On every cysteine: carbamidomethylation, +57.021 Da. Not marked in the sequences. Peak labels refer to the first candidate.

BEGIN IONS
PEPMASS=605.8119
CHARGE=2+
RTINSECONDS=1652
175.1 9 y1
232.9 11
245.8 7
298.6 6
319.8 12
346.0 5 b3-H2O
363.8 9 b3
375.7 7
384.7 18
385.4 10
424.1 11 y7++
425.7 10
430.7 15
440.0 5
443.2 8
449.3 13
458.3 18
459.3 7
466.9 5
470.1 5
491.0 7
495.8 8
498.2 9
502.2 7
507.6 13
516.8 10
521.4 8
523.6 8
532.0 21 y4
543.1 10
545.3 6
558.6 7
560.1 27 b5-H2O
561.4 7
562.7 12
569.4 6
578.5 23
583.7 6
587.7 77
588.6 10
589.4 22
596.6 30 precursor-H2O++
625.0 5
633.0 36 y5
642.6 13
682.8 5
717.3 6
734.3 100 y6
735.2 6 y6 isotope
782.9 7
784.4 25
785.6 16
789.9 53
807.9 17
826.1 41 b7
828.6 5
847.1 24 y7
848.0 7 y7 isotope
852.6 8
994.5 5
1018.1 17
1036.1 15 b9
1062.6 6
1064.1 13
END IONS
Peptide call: ESFITTM(ox)PIR
Estimated probability: 99%
Alternatives: none found
Theoretical neutral mass: 1209.6064 Da
Precursor mass error: +2.4 ppm
Bond coverage: 6 of 9
Residues whose order the peaks leave open: E1-F3, P8-I9

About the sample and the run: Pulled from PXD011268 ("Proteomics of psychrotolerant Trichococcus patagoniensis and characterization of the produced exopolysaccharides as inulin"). Species: Trichococcus patagoniensis. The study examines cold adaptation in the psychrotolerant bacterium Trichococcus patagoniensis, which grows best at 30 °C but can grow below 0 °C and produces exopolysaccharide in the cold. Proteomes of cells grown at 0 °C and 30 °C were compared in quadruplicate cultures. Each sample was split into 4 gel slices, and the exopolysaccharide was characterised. Experimental condition: strain: DSM 18806T; material: cells; treatment: growth at 30 °C; extract: French press lysate, in-gel tryptic digest; fraction: gel slice c. Cleaved with trypsin. Mass spectrometer: LTQ Orbitrap. Fragmentation method: CID. Fragment m/z values are accurate only to about 0.5.